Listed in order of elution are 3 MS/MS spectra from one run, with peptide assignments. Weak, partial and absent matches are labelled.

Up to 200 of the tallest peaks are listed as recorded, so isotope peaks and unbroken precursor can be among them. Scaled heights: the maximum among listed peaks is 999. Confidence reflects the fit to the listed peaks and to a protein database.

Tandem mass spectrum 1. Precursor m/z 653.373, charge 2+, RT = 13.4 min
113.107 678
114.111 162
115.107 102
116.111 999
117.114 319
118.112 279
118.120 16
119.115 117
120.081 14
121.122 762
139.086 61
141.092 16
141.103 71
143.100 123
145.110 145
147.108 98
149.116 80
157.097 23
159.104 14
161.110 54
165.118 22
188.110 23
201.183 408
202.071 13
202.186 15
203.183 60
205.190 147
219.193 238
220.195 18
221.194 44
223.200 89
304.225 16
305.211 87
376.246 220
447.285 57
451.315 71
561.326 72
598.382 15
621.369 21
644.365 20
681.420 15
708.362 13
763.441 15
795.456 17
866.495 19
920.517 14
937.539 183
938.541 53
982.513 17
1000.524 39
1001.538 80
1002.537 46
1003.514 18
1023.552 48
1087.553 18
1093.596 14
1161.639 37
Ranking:
1. [iTRAQ8plex]-AGSGMFK[iTRAQ8plex] (confidence 30%)
Assignments: y1 +K[iTRAQ8plex] 451.315 | y2 +F 598.382 | b1 +[iTRAQ8plex]-A 376.246 | b5 708.362 | prec-18^2 644.365 | tag ion 305.211 | reporter ion 113.107 | reporter ion 114.111 | reporter ion 115.107 | reporter ion 116.111 | reporter ion 117.114 | reporter ion 118.112 | reporter ion 118.120 | reporter ion 119.115 | reporter ion 121.122

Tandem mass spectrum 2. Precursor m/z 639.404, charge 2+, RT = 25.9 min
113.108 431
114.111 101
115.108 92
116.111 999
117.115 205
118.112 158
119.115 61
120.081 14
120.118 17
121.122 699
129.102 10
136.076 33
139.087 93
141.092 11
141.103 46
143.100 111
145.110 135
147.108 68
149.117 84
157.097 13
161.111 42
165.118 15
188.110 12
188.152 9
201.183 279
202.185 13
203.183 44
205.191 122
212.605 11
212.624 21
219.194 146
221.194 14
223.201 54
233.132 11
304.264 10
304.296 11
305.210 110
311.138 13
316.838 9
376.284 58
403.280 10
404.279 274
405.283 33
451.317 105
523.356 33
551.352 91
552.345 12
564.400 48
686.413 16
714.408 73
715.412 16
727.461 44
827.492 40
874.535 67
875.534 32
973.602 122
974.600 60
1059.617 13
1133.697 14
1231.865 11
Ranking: unidentified

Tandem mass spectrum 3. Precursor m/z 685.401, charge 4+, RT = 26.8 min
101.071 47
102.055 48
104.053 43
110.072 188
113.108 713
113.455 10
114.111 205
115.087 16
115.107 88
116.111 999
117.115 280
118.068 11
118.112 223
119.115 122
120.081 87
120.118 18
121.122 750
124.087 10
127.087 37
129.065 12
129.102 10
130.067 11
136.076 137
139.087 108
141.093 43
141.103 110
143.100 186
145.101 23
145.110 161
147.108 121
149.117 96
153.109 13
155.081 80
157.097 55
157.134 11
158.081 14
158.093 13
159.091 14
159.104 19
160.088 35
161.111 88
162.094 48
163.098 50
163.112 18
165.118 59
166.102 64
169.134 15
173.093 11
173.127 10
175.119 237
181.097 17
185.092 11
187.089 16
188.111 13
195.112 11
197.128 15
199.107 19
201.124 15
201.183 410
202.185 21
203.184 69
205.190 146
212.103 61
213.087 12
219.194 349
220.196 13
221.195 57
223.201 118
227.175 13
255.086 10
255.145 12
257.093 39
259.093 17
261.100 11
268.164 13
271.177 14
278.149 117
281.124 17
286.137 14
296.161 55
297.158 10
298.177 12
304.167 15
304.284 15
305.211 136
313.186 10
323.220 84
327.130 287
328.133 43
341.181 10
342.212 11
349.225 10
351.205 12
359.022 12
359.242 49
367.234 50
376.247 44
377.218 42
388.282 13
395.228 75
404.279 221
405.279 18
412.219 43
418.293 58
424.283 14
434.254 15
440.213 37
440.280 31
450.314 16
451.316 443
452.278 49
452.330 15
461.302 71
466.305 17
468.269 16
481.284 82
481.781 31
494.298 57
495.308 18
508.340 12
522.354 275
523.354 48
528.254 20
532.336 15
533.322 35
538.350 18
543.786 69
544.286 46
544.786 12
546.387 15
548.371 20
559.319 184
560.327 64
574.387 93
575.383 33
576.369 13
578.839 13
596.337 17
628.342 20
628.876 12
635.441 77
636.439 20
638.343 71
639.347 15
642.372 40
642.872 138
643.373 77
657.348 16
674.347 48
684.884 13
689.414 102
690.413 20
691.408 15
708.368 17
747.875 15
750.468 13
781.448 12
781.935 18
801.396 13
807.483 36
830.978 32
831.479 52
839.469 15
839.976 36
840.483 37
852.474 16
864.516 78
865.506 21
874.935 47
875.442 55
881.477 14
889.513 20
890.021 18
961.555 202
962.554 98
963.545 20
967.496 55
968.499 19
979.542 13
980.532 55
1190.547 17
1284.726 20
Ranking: no confident match

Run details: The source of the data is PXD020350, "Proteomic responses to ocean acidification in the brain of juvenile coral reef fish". The sample analysed here came from Acanthochromis polyacanthus. Sample details: material: whole brain; time: juvenile, 5 weeks old; extract: protein, tryptic peptides, SCX fractionated; mixed channels: control and elevated CO2 (short-term, long-term, inter-generational) for sensitive and tolerant parental phenotypes. Cleaved with trypsin. Data acquired on Q Exactive HF.